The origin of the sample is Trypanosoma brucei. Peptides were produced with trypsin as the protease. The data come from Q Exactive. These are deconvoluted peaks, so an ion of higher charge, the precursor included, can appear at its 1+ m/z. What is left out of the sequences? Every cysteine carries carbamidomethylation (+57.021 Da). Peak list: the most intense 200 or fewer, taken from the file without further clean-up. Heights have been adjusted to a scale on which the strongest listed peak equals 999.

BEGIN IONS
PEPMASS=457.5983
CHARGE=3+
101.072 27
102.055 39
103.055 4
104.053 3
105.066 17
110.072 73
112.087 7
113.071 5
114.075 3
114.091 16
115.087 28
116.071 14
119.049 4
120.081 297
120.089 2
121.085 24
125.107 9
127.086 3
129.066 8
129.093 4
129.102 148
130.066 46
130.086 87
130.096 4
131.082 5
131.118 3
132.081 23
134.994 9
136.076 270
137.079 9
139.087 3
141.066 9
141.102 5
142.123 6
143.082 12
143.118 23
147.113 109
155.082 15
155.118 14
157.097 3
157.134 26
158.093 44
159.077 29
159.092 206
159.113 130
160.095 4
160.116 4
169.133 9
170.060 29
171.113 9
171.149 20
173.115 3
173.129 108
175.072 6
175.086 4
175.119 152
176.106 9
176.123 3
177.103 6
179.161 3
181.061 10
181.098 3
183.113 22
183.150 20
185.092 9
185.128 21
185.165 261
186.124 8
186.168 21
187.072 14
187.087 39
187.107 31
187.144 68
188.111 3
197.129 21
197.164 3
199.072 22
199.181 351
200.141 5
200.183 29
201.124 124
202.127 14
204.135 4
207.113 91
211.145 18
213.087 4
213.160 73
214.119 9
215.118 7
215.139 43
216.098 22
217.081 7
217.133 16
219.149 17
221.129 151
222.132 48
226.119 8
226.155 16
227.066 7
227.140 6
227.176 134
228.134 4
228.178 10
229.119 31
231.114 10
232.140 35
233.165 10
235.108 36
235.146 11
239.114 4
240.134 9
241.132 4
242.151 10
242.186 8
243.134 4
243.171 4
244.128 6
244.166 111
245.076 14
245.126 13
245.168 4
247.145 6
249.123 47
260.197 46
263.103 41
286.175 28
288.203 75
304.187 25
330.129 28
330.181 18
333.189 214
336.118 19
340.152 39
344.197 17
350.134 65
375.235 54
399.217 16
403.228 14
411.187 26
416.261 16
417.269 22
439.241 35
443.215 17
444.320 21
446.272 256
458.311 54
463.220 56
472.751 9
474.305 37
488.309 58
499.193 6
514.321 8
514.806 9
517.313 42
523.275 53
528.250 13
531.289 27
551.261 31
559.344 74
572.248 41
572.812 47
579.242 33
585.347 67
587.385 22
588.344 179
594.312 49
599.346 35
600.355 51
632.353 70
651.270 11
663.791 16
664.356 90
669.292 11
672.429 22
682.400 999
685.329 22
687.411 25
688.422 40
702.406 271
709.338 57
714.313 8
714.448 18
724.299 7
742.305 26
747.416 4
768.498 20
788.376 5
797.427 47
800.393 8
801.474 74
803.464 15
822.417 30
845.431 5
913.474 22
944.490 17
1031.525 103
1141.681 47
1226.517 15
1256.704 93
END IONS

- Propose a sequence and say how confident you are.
  LLLSFDPGQRPK
How sure: very strong, 99%
Runners-up: none close

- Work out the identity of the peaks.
  101.072 immonium Q, 112.087 immonium R-NH3, 120.081 immonium F, 121.085 immonium F 13C, 129.102 y1-H2O, 130.086 y1-NH3, 147.113 y1, 199.181 a2, 200.183 a2 13C, 226.155 y2-H2O, 227.140 y2-NH3, 227.176 b2, 228.178 b2 13C, 244.166 y2, 245.168 y2 13C, 333.189 y6-NH3++, 350.134 int. SFD, 399.217 y7++, 439.241 int. PGQR, 463.220 int. LSFD, 472.751 y8++, 572.812 y10++, 585.347 y5, 682.400 y6, 797.427 y7, 944.490 y8, 1031.525 y9